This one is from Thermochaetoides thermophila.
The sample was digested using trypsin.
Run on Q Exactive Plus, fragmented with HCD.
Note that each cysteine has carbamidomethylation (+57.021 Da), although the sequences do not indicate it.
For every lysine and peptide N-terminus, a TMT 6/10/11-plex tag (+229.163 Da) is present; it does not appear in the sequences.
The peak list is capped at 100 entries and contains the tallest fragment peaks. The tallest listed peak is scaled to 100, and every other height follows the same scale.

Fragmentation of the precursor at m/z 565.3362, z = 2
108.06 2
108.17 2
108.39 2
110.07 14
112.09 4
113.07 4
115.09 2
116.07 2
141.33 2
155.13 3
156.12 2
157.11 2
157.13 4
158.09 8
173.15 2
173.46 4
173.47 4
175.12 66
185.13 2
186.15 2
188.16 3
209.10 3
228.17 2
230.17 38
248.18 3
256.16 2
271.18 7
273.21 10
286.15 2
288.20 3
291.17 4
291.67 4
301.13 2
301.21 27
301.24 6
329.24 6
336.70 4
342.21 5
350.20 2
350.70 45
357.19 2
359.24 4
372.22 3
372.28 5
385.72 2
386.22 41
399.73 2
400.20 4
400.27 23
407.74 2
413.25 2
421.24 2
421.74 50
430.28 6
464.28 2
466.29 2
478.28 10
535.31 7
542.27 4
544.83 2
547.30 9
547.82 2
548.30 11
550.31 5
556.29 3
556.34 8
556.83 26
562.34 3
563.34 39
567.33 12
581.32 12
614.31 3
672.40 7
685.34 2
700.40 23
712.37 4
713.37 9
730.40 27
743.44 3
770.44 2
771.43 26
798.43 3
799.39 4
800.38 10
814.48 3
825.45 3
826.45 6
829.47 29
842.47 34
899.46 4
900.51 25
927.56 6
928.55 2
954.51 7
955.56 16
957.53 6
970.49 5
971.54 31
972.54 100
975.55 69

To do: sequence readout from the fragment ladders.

Precursor m/z = 565.3362, charge = 2+, neutral mass = 1128.658 Da.

y ions: C-terminus first, starting mass water plus a proton (19.018):
y1 175.12: +156.10 = R
y2 288.20: +113.08 = L/I
y3 359.24: +71.04 = A
y4 430.28: +71.04 = A
y5 567.33: +137.05 = H
y6 730.40: +163.07 = Y
y7 829.47: +99.07 = V
MH+ minus the last y ion: 300.20 = A with the terminal +229.16

Here is the b series, read from the N-terminus and starting from a proton (1.007):
b1 301.21: +300.20 = A with the terminal +229.16
b2 400.27: +99.06 = V
b3 563.34: +163.07 = Y
b4 700.40: +137.06 = H
b5 771.43: +71.03 = A
b6 842.47: +71.04 = A
b7 955.56: +113.09 = L/I
Interval from the last b ion to the full peptide (MH+ less H2O): 156.09 = R

The assignment is AVYHAALR, and calculation gives its mass as 1128.661 Da. Telling L from I takes more than these masses.

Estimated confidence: 99%
Fragment assignments: 175.12 y(1) | 288.20 y(2) | 359.24 y(3) | 430.28 y(4) | 567.33 y(5) | 730.40 y(6) | 829.47 y(7) | 301.21 b(1) | 400.27 b(2) | 563.34 b(3) | 700.40 b(4) | 350.70 b(4) 2+ | 771.43 b(5) | 386.22 b(5) 2+ | 842.47 b(6) | 421.74 b(6) 2+ | 955.56 b(7) | 478.28 b(7) 2+ | 157.11 y(1)-H2O | 158.09 y(1)-NH3 | 271.18 y(2)-NH3 | 342.21 y(3)-NH3 | 413.25 y(4)-NH3 | 550.31 y(5)-NH3 | 713.37 y(6)-NH3 | 357.19 y(6)-NH3 2+ | 273.21 a(1) | 372.28 a(2) | 672.40 a(4) | 743.44 a(5) | 814.48 a(6) | 927.56 a(7) | 556.34 parent-H2O 2+ | 556.83 parent-NH3 2+ | 157.13 AL-CO internal | 185.13 AL internal | 209.10 HA internal | 256.16 AAL internal | 301.13 YH internal | 400.20 VYH internal | 110.07 Imm-H | 112.09 Imm-R-NH3 | 230.17 intact tag